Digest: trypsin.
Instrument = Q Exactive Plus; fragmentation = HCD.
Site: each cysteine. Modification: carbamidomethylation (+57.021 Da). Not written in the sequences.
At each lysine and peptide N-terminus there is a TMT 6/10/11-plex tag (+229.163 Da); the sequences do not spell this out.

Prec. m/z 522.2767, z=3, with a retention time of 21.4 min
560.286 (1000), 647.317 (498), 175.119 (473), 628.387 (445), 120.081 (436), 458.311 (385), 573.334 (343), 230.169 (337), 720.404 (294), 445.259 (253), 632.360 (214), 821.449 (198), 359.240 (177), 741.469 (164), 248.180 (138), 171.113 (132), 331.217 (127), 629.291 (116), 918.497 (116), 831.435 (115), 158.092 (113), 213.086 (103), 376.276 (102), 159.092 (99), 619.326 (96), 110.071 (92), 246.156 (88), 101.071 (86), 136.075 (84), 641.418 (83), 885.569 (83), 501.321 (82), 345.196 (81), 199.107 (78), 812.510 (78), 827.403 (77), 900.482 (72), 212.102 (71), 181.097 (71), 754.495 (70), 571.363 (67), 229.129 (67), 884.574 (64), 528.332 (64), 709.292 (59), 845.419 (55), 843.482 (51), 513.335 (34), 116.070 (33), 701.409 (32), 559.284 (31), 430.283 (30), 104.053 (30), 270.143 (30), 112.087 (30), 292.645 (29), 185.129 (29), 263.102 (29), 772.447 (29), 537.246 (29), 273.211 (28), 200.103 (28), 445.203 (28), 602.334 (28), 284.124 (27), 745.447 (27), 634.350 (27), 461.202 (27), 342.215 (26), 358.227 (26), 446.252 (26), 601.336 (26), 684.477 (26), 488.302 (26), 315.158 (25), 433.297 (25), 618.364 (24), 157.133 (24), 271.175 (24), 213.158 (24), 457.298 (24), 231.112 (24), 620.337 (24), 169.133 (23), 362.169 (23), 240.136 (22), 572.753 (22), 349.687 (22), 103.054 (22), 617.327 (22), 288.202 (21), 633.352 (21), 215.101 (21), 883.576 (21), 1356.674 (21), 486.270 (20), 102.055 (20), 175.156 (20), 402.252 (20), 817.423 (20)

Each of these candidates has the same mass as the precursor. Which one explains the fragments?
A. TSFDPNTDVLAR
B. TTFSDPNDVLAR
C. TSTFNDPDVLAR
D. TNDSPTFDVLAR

D, sequence TNDSPTFDVLAR. b and y ions matched in the spectrum: 6 for A, 6 for B, 6 for C and 13 for D.

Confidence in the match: 99%
Labelled peaks: 175.12 = y1; 246.16 = y2; 359.24 = y3; 458.31 = y4; 573.33 = y5; 720.40 = y6; 821.45 = y7; 918.50 = y8; 331.22 = b1; 445.26 = b2; 560.29 = b3; 647.32 = b4; 845.42 = b6; 158.09 = y1-NH3; 229.13 = y2-NH3; 342.22 = y3-NH3; 900.48 = y8-H2O; 827.40 = b6-H2O; 619.33 = a4; 817.42 = a6; 157.13 = int(LA-CO); 171.11 = int(PT-CO); 181.10 = int(PT-H2O); 185.13 = int(LA); 199.11 = int(PT); 213.16 = int(VL); 215.10 = int(DV); 263.10 = int(FD); 362.17 = int(FDV); 461.20 = int(PTFD); 112.09 = imm R-NH3; 120.08 = imm F; 230.17 = cleaved tag